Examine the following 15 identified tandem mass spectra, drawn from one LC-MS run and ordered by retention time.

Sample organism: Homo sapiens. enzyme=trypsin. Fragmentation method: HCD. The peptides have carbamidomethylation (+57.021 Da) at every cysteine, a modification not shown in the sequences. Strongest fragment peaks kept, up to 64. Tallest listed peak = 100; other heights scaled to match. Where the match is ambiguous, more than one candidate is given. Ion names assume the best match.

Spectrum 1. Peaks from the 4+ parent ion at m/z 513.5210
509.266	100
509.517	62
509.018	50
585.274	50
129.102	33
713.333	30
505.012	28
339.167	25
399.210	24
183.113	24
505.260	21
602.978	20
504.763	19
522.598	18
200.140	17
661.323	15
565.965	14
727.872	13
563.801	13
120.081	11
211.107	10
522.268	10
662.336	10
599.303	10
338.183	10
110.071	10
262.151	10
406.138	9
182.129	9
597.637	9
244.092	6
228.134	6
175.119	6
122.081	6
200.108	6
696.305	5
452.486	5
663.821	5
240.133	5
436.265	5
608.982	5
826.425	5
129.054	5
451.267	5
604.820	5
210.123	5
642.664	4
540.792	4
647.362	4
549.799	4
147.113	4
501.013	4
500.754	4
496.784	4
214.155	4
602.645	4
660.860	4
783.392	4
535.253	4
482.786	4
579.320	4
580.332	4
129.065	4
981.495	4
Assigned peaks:
- H immonium, 110.071
- y1, 175.119
- y3^2+, 200.108
- a2, 200.140
- b2-H2O, 210.123
- b2-NH3, 211.107
- b2, 228.134
- internal DQ, 244.092
- y2, 262.151
- b3-H2O, 338.183
- b3-NH3, 339.167
- y3, 399.210
- b4-H2O, 451.267
- b8-H2O^2+, 482.786
- precursor-H2O^4+, 509.018
- precursor-NH3^4+, 509.266
- precursor-NH3^4+ isotope, 509.517
- y9^2+, 535.253
- b9-NH3^2+, 540.792
- y14^3+, 565.965
- b5-H2O, 579.320
- y5, 585.274
- y10^2+, 599.303
- b10-NH3^2+, 604.820
- b11-H2O^2+, 660.860
- y11^2+, 663.821
- y6-NH3, 696.305
- y6, 713.333
- y12^2+, 727.872
- y13-NH3^2+, 783.392
- y7, 826.425
Best match: QVQIQKEKDQLQGEHSR
Estimated confidence: 99%
Mods: none
Cleavages seen: 12 of 16
Measured neutral mass: 2050.055 Da
Residues whose order the peaks leave open: Q1-V2, I4-Q5, D9-Q10, G13-E14

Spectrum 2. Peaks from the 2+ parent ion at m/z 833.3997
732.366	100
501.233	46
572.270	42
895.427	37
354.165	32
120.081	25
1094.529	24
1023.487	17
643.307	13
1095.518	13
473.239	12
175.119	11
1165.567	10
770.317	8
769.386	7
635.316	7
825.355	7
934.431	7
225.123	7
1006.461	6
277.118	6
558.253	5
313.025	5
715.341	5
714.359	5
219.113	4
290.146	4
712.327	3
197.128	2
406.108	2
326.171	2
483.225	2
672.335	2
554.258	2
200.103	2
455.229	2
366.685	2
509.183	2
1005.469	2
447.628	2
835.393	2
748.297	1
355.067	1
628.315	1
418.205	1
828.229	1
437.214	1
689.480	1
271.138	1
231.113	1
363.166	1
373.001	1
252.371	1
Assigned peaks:
- F immonium, 120.081
- y1, 175.119
- a2, 197.128
- internal AQ, 200.103
- internal FA, 219.113
- b2, 225.123
- internal AAQ, 271.138
- internal EF, 277.118
- y2, 290.146
- a3, 326.171
- b3, 354.165
- internal AQY, 363.166
- internal FAAQ, 418.205
- y3, 437.214
- a4, 473.239
- b4-H2O, 483.225
- b4, 501.233
- b5-H2O, 554.258
- internal PPTFD, 558.253
- b5, 572.270
- y5, 635.316
- b6, 643.307
- y6-H2O, 714.359
- y6-NH3, 715.341
- y6, 732.366
- y7, 895.427
- b8, 934.431
- y8-H2O, 1005.469
- y8-NH3, 1006.461
- y8, 1023.487
- y9, 1094.529
- y10, 1165.567
Best match: [Gln->pyro-Glu]-QLEFAAQYPPTFDR
Estimated confidence: 99%
Mods: cyclisation to pyroglutamate on the N-terminus
Cleavages seen: 11 of 13
Measured neutral mass: 1664.785 Da
Residues whose order the peaks leave open: Q1-L2, P10-T11

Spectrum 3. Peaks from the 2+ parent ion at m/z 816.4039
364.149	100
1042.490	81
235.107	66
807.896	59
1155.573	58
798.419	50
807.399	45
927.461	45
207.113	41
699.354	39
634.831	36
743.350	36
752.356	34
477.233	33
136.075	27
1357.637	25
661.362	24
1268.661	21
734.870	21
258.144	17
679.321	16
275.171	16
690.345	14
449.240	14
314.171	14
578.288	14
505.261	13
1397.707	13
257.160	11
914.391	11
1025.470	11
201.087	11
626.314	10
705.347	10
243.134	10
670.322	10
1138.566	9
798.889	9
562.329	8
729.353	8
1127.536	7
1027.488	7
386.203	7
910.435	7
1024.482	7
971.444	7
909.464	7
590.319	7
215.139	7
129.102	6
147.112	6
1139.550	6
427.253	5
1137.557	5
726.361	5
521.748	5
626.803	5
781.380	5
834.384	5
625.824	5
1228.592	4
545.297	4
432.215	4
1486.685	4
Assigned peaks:
- y1-H2O, 129.102
- Y immonium, 136.075
- y1, 147.112
- internal AE, 201.087
- a2, 207.113
- internal EL-CO, 215.139
- b2, 235.107
- internal EL, 243.134
- y2-H2O, 257.160
- y2-NH3, 258.144
- y2, 275.171
- internal AEL, 314.171
- b3, 364.149
- y3-H2O, 386.203
- internal AELL, 427.253
- a4, 449.240
- b4, 477.233
- y4, 505.261
- y8^2+, 521.748
- y9^2+, 578.288
- b5, 590.319
- y10-H2O^2+, 625.824
- y10-NH3^2+, 626.314
- y10^2+, 634.831
- y5, 661.362
- b11-H2O^2+, 670.322
- b11^2+, 679.321
- y11-H2O^2+, 690.345
- y11^2+, 699.354
- b6, 705.347
- y12-NH3^2+, 726.361
- y12^2+, 734.870
- b12^2+, 743.350
- y6, 798.419
- precursor-H2O^2+, 807.399
- precursor-NH3^2+, 807.896
- b7, 834.384
- y7-NH3, 910.435
- y7, 927.461
- b8, 971.444
- y8-H2O, 1024.482
- y8-NH3, 1025.470
- y8, 1042.490
- b9, 1127.536
- y9-H2O, 1137.557
- y9, 1155.573
- b10, 1228.592
- y10, 1268.661
- b11, 1357.637
- y11, 1397.707
Best match: YAELLDEHRTEQK
Estimated confidence: 99%
Mods: none
Cleavages seen: 12 of 12
Measured neutral mass: 1630.793 Da
Residues whose order the peaks leave open: none

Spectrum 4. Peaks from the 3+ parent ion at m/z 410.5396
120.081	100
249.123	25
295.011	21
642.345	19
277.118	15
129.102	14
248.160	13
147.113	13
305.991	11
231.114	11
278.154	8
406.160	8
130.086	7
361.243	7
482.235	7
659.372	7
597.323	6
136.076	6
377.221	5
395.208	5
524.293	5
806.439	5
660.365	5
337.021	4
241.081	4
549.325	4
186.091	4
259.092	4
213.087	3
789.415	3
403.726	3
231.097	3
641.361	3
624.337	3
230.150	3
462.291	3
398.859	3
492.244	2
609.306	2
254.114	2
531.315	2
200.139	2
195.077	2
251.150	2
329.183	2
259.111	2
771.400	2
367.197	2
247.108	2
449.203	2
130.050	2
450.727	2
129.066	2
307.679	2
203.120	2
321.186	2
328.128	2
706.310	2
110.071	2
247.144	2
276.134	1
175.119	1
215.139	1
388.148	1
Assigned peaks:
- F immonium, 120.081
- y1-H2O, 129.102
- y1-NH3, 130.086
- y1, 147.113
- internal TL, 215.139
- y2-H2O, 230.150
- internal EE-CO, 231.097
- internal EE-H2O, 241.081
- y2, 248.160
- a2, 249.123
- internal EE, 259.092
- internal FQ, 276.134
- b2, 277.118
- y3, 361.243
- b3-H2O, 388.148
- y7-H2O^2+, 403.726
- b3, 406.160
- y4, 462.291
- y5-H2O, 531.315
- y5, 549.325
- y6-H2O, 659.372
- y7-H2O, 806.439
Best match: FEEFQSTLTK
Estimated confidence: 99%
Mods: none
Cleavages seen: 7 of 9
Measured neutral mass: 1228.597 Da
Residues whose order the peaks leave open: F1-E2, F4-Q5

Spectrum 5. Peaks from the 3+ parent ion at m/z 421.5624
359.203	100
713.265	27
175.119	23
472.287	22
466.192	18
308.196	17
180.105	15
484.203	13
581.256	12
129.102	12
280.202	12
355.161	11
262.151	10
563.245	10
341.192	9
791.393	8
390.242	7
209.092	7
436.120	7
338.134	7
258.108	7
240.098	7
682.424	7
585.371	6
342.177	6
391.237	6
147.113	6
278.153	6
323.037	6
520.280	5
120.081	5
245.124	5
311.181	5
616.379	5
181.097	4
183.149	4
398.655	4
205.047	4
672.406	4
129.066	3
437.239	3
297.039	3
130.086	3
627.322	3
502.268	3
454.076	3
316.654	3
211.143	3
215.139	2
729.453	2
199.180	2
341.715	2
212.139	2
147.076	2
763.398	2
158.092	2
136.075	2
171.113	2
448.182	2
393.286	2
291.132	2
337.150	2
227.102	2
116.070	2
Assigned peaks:
- y1-NH3, 158.092
- y1, 175.119
- y3^2+, 180.105
- internal PL-CO, 183.149
- b2-H2O, 209.092
- internal PL, 211.143
- b2, 227.102
- internal EQ-H2O, 240.098
- y2-NH3, 245.124
- internal EQ, 258.108
- y2, 262.151
- internal PPL, 308.196
- internal PEQ-H2O, 337.150
- b3-H2O, 338.134
- y3-H2O, 341.192
- y6^2+, 341.715
- y3-NH3, 342.177
- internal PEQ, 355.161
- y3, 359.203
- y7^2+, 390.242
- b4-H2O, 466.192
- y4, 472.287
- b4, 484.203
- b5-H2O, 563.245
- b5, 581.256
- y5, 585.371
- y6, 682.424
- a7, 763.398
- b7, 791.393
Best match: EPEQPPLIPSR
Estimated confidence: 99%
Mods: none
Cleavages seen: 8 of 10
Measured neutral mass: 1261.665 Da
Residues whose order the peaks leave open: E1-P2, E3-Q4

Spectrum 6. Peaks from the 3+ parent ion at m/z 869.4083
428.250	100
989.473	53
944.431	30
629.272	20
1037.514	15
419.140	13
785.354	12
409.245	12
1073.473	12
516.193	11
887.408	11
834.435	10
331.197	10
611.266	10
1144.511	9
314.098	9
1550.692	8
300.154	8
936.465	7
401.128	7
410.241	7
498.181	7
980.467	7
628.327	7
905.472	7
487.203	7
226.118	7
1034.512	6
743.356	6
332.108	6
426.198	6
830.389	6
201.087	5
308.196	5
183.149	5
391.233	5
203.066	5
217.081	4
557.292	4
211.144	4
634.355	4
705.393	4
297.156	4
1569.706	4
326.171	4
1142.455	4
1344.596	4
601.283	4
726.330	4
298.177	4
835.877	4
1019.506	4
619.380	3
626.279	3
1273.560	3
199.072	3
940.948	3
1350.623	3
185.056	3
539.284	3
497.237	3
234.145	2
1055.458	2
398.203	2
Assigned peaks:
- internal PL-CO, 183.149
- b2-H2O, 185.056
- internal SE-H2O, 199.072
- internal AE, 201.087
- b2, 203.066
- internal PL, 211.144
- internal SE, 217.081
- internal PQ, 226.118
- y2, 234.145
- internal PQA, 297.156
- internal SPL, 298.177
- internal PLP, 308.196
- b3-H2O, 314.098
- y3, 331.197
- b3, 332.108
- internal TPQA, 398.203
- b4-H2O, 401.128
- internal PPLT, 409.245
- y4-H2O, 410.241
- b4, 419.140
- internal PQAE, 426.198
- y4, 428.250
- internal PQAEA, 497.237
- b5-H2O, 498.181
- b5, 516.193
- y5-H2O, 539.284
- y5, 557.292
- a6, 601.283
- b6-H2O, 611.266
- internal PLPPLT, 619.380
- internal PQAEAE, 626.279
- y6, 628.327
- b6, 629.272
- internal PPLTPQ, 634.355
- b7, 726.330
- y7, 743.356
- y16^2+, 785.354
- y8, 830.389
- y17^2+, 835.877
- y9, 887.408
- b9, 936.465
- y19^2+, 940.948
- y10, 944.431
- y20-H2O^2+, 980.467
- y20^2+, 989.473
- b10-H2O, 1019.506
- b10, 1037.514
- y11-H2O, 1055.458
- y11, 1073.473
- y12, 1144.511
- y13, 1273.560
- y14, 1344.596
- y16, 1569.706
Best match: DSESPLPPLTPQAEAEGGSDAEPPSK
Estimated confidence: 99%
Mods: none
Cleavages seen: 21 of 25
Measured neutral mass: 2605.203 Da
Residues whose order the peaks leave open: D1-S2, P8-L9, P11-Q12, S25-K26

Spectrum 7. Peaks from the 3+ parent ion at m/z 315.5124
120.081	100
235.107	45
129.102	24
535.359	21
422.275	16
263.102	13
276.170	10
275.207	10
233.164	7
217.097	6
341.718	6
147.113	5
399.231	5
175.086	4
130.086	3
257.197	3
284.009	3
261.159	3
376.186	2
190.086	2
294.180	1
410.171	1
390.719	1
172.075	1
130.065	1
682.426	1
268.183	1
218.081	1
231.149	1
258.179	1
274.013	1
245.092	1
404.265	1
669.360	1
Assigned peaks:
- F immonium, 120.081
- y1-H2O, 129.102
- y1-NH3, 130.086
- y1, 147.113
- internal FL-CO, 233.164
- a2, 235.107
- b2-H2O, 245.092
- y2-H2O, 257.197
- y2-NH3, 258.179
- internal FL, 261.159
- b2, 263.102
- y4^2+, 268.183
- y2, 275.207
- internal FK, 276.170
- y5^2+, 341.718
- internal DFL, 376.186
- y6-NH3^2+, 390.719
- y6^2+, 399.231
- y3-H2O, 404.265
- b3, 410.171
- y3, 422.275
- y4, 535.359
- y5, 682.426
Best match: FDFLFKK
Estimated confidence: 99%
Mods: none
Cleavages seen: 6 of 6
Measured neutral mass: 943.515 Da
Residues whose order the peaks leave open: none

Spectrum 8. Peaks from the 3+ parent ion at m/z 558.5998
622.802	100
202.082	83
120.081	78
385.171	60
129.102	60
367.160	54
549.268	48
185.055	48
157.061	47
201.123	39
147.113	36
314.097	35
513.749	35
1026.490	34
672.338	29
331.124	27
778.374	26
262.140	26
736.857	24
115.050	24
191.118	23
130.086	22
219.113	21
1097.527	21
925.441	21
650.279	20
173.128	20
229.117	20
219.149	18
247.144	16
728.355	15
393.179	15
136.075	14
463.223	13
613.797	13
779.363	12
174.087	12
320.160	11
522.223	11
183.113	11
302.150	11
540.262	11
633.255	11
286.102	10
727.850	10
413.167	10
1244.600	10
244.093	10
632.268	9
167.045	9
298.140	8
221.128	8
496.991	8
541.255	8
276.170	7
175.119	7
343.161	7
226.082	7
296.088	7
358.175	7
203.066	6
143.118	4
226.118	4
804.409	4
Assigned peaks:
- F immonium, 120.081
- y1-H2O, 129.102
- y1-NH3, 130.086
- y1, 147.113
- a2, 174.087
- b2-NH3, 185.055
- internal FA-CO, 191.118
- internal EV-CO, 201.123
- b2, 202.082
- internal FA, 219.113
- internal VF-CO, 219.149
- internal NE-H2O, 226.082
- internal EV, 229.117
- internal NE, 244.093
- internal VF, 247.144
- y2, 262.140
- internal FK, 276.170
- internal FAT-H2O, 302.150
- b3-NH3, 314.097
- internal FAT, 320.160
- b3, 331.124
- internal NEV, 343.161
- y3, 393.179
- b4-NH3, 413.167
- y7^2+, 463.223
- y8^2+, 513.749
- y4, 522.223
- y9-H2O^2+, 540.262
- y9^2+, 549.268
- y10-H2O^2+, 613.797
- y10^2+, 622.802
- y5-H2O, 632.268
- y5-NH3, 633.255
- y5, 650.279
- y11^2+, 672.338
- y12-H2O^2+, 727.850
- y12-H2O^2+ isotope, 728.355
- y12^2+, 736.857
- y6, 778.374
- y7, 925.441
- y8, 1026.490
- y9, 1097.527
- y10, 1244.600
Best match: SNEVFATFKQEMDK
Estimated confidence: 99%
Mods: none
Cleavages seen: 12 of 13
Measured neutral mass: 1672.778 Da
Residues whose order the peaks leave open: S1-N2

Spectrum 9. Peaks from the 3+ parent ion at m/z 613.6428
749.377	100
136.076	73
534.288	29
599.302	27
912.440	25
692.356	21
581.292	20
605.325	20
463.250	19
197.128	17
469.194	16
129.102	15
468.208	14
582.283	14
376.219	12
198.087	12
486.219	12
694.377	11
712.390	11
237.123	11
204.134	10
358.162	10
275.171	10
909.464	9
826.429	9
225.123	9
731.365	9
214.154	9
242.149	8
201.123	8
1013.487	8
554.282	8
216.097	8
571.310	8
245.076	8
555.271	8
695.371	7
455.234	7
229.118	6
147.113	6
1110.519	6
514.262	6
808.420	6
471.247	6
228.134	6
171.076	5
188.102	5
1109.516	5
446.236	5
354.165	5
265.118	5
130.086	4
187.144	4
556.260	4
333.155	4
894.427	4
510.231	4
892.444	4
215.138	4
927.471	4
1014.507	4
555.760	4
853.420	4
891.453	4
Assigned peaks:
- y1-H2O, 129.102
- y1-NH3, 130.086
- Y immonium, 136.076
- y1, 147.113
- internal NT-CO, 188.102
- internal NT-H2O, 198.087
- internal DI-CO, 201.123
- y2, 204.134
- a2, 214.154
- internal NT, 216.097
- b2-NH3, 225.123
- internal IN, 228.134
- internal DI, 229.118
- internal TY-CO, 237.123
- b2, 242.149
- internal ED, 245.076
- internal TY, 265.118
- y3, 275.171
- b3-NH3, 354.165
- internal LED, 358.162
- y4, 376.219
- y5, 463.250
- b4-H2O, 468.208
- b4-NH3, 469.194
- internal LEDI, 471.247
- b4, 486.219
- y6, 534.288
- y12-NH3^2+, 555.760
- y12-NH3^2+ isotope, 556.260
- a5, 571.310
- b5-H2O, 581.292
- b5, 599.302
- y7, 605.325
- y8, 692.356
- b6-H2O, 694.377
- b6, 712.390
- y9-H2O, 731.365
- y9, 749.377
- b7-H2O, 808.420
- b7, 826.429
- y10-H2O, 894.427
- b8-H2O, 909.464
- y10, 912.440
- b8, 927.471
- y11, 1013.487
- y12-H2O, 1109.516
- y12-H2O isotope, 1110.519
Best match: QLEDIINTYGSAASTAGK
Estimated confidence: 99%
Mods: none
Cleavages seen: 15 of 17
Measured neutral mass: 1837.907 Da
Residues whose order the peaks leave open: Q1-L2, E3-D4

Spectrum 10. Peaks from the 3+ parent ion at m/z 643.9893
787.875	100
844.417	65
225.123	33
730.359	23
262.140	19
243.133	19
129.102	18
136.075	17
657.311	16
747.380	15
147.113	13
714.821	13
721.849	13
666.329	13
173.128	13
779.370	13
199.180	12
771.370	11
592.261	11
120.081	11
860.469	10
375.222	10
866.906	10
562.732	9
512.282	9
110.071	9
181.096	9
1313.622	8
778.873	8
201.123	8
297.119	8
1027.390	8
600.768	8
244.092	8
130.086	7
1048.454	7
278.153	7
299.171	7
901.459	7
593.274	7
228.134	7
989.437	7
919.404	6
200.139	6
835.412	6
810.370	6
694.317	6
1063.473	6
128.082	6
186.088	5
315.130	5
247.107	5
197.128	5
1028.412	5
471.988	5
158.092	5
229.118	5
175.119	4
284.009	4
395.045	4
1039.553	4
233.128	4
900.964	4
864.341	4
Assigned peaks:
- H immonium, 110.071
- y1-H2O, 129.102
- y1-NH3, 130.086
- Y immonium, 136.075
- y1, 147.113
- internal ID-CO, 201.123
- b2-H2O, 225.123
- internal ID, 229.118
- b2, 243.133
- internal DQ, 244.092
- y2, 262.140
- y3, 375.222
- y4, 512.282
- y10^2+, 666.329
- y11-NH3^2+, 721.849
- y11^2+, 730.359
- y12-H2O^2+, 778.873
- y12-H2O^2+ isotope, 779.370
- y12^2+, 787.875
- y13-H2O^2+, 835.412
- y13^2+, 844.417
- y14^2+, 900.964
- y14^2+ isotope, 901.459
- y8, 1039.553
Best match: [Acetyl]-SIIDQYELREEHLDK
Estimated confidence: 99%
Mods: acetylation on the N-terminus
Cleavages seen: 10 of 14
Measured neutral mass: 1928.946 Da
Residues whose order the peaks leave open: Y6-E7, L8-E11

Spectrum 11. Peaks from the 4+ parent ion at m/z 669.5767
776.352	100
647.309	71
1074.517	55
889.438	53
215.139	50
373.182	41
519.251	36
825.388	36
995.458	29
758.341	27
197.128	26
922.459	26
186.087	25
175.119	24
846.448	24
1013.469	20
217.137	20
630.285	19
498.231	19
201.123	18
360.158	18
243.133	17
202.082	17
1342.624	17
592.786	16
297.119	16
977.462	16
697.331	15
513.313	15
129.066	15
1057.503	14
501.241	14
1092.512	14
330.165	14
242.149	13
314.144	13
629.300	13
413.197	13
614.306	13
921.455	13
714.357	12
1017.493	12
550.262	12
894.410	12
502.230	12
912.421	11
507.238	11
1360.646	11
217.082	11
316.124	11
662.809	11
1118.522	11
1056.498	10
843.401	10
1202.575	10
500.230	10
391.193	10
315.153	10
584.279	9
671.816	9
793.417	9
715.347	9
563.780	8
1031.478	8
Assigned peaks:
- y1, 175.119
- internal QG, 186.087
- a2, 215.139
- internal TD, 217.082
- internal IQ, 242.149
- b2, 243.133
- internal QGQ, 314.144
- y5-H2O^2+, 315.153
- internal LTD, 330.165
- y3-H2O, 373.182
- y3, 391.193
- y4-H2O, 501.241
- y4-NH3, 502.230
- b9-H2O^2+, 507.238
- y4, 519.251
- b5-H2O, 550.262
- b10-H2O^2+, 563.780
- y10-H2O^2+, 592.786
- b11-H2O^2+, 614.306
- y5-H2O, 629.300
- y5-NH3, 630.285
- y5, 647.309
- b12-H2O^2+, 671.816
- b6-H2O, 697.331
- b6, 715.347
- y6-H2O, 758.341
- y6, 776.352
- b7-H2O, 825.388
- b7, 843.401
- y7, 889.438
- b8-H2O, 912.421
- b9-H2O, 1013.469
- y8, 1017.493
- b9, 1031.478
- y9-H2O, 1056.498
- y9, 1074.517
- y10, 1202.575
- b12-H2O, 1342.624
- b12, 1360.646
Best match: EITSHFQSTLTDIQGQIEQQSER
Estimated confidence: 99%
Mods: none
Cleavages seen: 14 of 22
Measured neutral mass: 2674.278 Da
Residues whose order the peaks leave open: E1-I2, T3-F6, S8-T9, L10-D12, S21-E22

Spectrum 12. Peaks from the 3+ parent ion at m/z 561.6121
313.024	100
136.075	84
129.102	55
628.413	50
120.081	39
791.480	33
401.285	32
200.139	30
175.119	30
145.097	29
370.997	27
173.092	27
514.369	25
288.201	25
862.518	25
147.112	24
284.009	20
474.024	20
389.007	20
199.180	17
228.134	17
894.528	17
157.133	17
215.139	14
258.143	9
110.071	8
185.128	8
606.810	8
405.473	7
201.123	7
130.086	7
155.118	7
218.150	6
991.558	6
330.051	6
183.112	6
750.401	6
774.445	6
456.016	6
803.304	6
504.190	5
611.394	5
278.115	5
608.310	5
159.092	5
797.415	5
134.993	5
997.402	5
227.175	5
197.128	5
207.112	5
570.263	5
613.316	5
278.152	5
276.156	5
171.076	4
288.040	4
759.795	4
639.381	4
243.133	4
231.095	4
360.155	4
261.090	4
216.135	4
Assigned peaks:
- Y immonium, 136.075
- a2, 145.097
- b2, 173.092
- y1, 175.119
- y2, 288.201
- y3, 401.285
- b5, 504.190
- y4, 514.369
- y5-NH3, 611.394
- y5, 628.413
- y6-NH3, 774.445
- y6, 791.480
- b8-H2O, 803.304
- y7, 862.518
- y8, 991.558
Best match: TAN[Deamidated]DTSTEAYNLLLR
Estimated confidence: 99%
Mods: deamidation on N3
Cleavages seen: 10 of 14
Measured neutral mass: 1681.814 Da
Residues whose order the peaks leave open: T1-A2, N3-T5, S6-T7

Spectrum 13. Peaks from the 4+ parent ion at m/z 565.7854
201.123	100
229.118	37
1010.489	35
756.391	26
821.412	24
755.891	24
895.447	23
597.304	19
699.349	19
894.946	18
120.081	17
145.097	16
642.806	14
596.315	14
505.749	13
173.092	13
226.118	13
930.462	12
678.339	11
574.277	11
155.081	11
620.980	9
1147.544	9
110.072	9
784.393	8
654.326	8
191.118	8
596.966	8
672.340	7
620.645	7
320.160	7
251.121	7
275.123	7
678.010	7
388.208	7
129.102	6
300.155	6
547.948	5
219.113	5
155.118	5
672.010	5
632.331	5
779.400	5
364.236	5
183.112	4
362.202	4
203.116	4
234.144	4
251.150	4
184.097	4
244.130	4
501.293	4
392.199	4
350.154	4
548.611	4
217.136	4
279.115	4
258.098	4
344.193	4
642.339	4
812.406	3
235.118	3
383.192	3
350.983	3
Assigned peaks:
- H immonium, 110.072
- F immonium, 120.081
- y1-H2O, 129.102
- y3-NH3^2+, 173.092
- internal AF-CO, 191.118
- a2, 201.123
- internal AF, 219.113
- internal ATA-H2O, 226.118
- b2, 229.118
- y2, 234.144
- internal HP, 235.118
- internal ATA, 244.130
- internal FM-CO, 251.121
- internal IH, 251.150
- internal HH, 275.123
- internal FM, 279.115
- b3, 300.155
- internal TAF, 320.160
- y3-H2O, 344.193
- internal AFM, 350.154
- y3, 362.202
- internal IIH, 364.236
- internal IHH, 388.208
- internal FMI, 392.199
- internal IIHH, 501.293
- y9^2+, 505.749
- y14^3+, 547.948
- y10^2+, 574.277
- y5, 596.315
- y15^3+, 596.966
- y16^3+, 620.645
- y16^3+ isotope, 620.980
- y11^2+, 642.806
- y17^3+, 654.326
- y18^3+, 678.010
- y18^3+ isotope, 678.339
- y12^2+, 699.349
- y13^2+, 755.891
- y13^2+ isotope, 756.391
- y7, 784.393
- y14-H2O^2+, 812.406
- y14^2+, 821.412
- y15^2+, 894.946
- y15^2+ isotope, 895.447
- y16^2+, 930.462
- y9, 1010.489
- y10, 1147.544
Best match: N[Deamidated]LATAFMIIHHPESTPHQSK
Estimated confidence: 99%
Mods: deamidation on N1
Cleavages seen: 14 of 19
Measured neutral mass: 2259.112 Da
Residues whose order the peaks leave open: N1-L2, P12-E13, S14-T15, P16-H17, S19-K20

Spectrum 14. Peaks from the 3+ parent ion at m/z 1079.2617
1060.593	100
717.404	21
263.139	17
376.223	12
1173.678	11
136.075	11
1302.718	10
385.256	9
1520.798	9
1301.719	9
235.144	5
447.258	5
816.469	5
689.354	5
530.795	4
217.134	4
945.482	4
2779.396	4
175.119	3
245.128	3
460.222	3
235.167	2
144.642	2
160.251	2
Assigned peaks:
- Y immonium, 136.075
- y1, 175.119
- a2, 235.144
- b2-H2O, 245.128
- b2, 263.139
- b3, 376.223
- y3, 385.256
- b4, 447.258
- internal LSMQ, 460.222
- y9^2+, 530.795
- y6, 717.404
- y7, 816.469
- y9, 1060.593
- y10, 1173.678
Best match: VYIAYSTFYIVGLILSMQIPFVGFQPIR
Estimated confidence: 90%
Mods: none
Cleavages seen: 9 of 27
Measured neutral mass: 3234.763 Da
Residues whose order the peaks leave open: V1-Y2, Y5-Q18, P20-F21, G23-Q25, P26-I27

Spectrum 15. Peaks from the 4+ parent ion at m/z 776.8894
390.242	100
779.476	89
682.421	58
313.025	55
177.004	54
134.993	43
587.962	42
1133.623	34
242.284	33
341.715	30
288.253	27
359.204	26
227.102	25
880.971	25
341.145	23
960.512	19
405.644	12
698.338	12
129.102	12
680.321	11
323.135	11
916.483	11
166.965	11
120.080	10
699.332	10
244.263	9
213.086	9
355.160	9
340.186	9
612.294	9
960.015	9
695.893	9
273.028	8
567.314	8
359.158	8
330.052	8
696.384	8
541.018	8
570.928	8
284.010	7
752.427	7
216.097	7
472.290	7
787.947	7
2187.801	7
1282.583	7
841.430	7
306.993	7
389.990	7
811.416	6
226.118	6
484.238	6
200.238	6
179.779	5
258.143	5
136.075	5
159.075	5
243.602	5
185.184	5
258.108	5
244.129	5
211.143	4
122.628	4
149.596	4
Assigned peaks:
- internal SA, 159.075
- internal PL, 211.143
- b2-H2O, 213.086
- internal SQ, 216.097
- internal QP, 226.118
- internal PE, 227.102
- internal QE, 258.108
- internal KE, 258.143
- internal PEI, 340.186
- b3-H2O, 341.145
- y6^2+, 341.715
- internal QPE, 355.160
- b3, 359.158
- y3, 359.204
- y7^2+, 390.242
- y4, 472.290
- internal KEPE, 484.238
- y10^2+, 567.314
- b6-H2O, 680.321
- y6, 682.421
- y12^2+, 695.893
- b6, 698.338
- y13^2+, 752.427
- y7, 779.476
- y14^2+, 787.947
- y16^2+, 880.971
- y17^2+, 916.483
- y18^2+, 960.015
- y18^2+ isotope, 960.512
- y10, 1133.623
Best match: ETQPEIGSSQESADAALKEPEQPPLIPSR
Estimated confidence: 90%
Mods: none
Cleavages seen: 13 of 28
Measured neutral mass: 3103.528 Da
Residues whose order the peaks leave open: E1-Q3, P4-I6, G7-E11, D14-A15, K18-E19, P20-Q22, P24-L25, P27-R29